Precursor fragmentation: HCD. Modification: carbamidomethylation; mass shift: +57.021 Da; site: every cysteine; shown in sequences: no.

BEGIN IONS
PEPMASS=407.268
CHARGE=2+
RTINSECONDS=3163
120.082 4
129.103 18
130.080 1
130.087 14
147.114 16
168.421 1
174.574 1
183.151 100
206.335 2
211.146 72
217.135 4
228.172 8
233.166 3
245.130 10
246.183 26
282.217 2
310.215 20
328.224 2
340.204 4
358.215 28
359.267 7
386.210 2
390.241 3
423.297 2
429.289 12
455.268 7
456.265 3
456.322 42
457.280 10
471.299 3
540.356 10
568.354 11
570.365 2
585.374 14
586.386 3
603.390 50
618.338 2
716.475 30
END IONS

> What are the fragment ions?
147.114 (y1), 246.183 (y2), 359.267 (y3), 456.322 (y4), 603.390 (y5), 716.475 (y6), 211.146 (b2), 358.215 (b3), 455.268 (b4), 568.354 (b5), 129.103 (y1-H2O), 130.087 (y1-NH3), 228.172 (y2-H2O), 340.204 (b3-H2O), 183.151 (a2), 540.356 (a5), 217.135 (internal FP-CO), 245.130 (internal FP), 310.215 (internal PLV), 471.299 (internal LFPL), 120.082 (Imm-F)

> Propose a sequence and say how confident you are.
  PLFPLVK - 0.99